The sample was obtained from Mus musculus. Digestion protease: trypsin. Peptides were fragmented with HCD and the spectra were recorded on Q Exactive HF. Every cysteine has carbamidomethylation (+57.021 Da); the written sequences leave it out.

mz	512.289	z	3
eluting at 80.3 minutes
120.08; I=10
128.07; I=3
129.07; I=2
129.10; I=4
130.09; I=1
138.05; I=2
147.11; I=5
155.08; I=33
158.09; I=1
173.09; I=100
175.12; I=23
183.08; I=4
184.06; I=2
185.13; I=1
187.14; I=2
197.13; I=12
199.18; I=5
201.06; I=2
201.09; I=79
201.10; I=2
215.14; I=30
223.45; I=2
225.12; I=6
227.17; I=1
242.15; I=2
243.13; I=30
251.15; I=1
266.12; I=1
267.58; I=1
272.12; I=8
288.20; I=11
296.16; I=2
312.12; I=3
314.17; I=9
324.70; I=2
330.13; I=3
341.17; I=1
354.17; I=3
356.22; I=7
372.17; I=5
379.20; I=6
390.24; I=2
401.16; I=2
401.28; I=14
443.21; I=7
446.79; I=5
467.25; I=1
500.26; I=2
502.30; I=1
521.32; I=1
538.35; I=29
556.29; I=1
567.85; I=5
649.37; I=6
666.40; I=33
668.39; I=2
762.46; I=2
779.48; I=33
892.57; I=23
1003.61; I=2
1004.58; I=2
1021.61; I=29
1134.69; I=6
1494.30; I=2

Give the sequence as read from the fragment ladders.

The neutral mass is 1533.845 Da for the 3+ precursor at m/z 512.289.

y series, read from the C-terminus, starting from water plus a proton (19.018):
y1 175.12: +156.10 = R
y2 288.20: +113.08 = L/I
y3 401.28: +113.08 = L/I
y4 538.35: +137.07 = H
y5 666.40: +128.05 = Q
y6 779.48: +113.08 = L/I
y7 892.57: +113.09 = L/I
y8 1021.61: +129.04 = E
y9 1134.69: +113.08 = L/I
From: last y ion; to: whole peptide (MH+); difference: 400.16 = an unresolved gap

Series: b; read from: N-terminus; start: a proton (1.007):
b2 201.09: +200.08 = perhaps A + E (order unknown)
b3 272.12: +71.03 = A
b4 401.16: +129.04 = E

The steps fix [200.08]AELELLQHLLR, where a mass stands for residues that they leave open. I and L are not distinguished.

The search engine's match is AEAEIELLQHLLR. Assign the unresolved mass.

The gap of 200.08 is AE, calculated 200.080.
Peptide mass: 1533.851 Da (calculated).

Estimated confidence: 0.99
What each peak is: y1-NH3 at 158.09, a2 at 173.09, y1 at 175.12, b2-H2O at 183.08, internal-LL-CO at 199.18, b2 at 201.09, internal-EI-CO at 215.14, internal-EI-H2O at 225.12, internal-LL at 227.17, internal-LQ at 242.15, internal-EI at 243.13, internal-HL at 251.15, internal-QH at 266.12, b3 at 272.12, y2 at 288.20, internal-AEI-H2O at 296.16, internal-EAE-H2O at 312.12, internal-AEI at 314.17, internal-EAE at 330.13, internal-EIE-H2O at 354.17, internal-IEL at 356.22, internal-EIE at 372.17, y6²⁺ at 390.24, b4 at 401.16, y3 at 401.28, internal-EAEI at 443.21, y7²⁺ at 446.79, y8-H2O²⁺ at 502.30, y4-NH3 at 521.32, y4 at 538.35, y9²⁺ at 567.85, y5-NH3 at 649.37, y5 at 666.40, y6-NH3 at 762.46, y6 at 779.48, y7 at 892.57, y8-H2O at 1003.61, y8-NH3 at 1004.58, y8 at 1021.61, y9 at 1134.69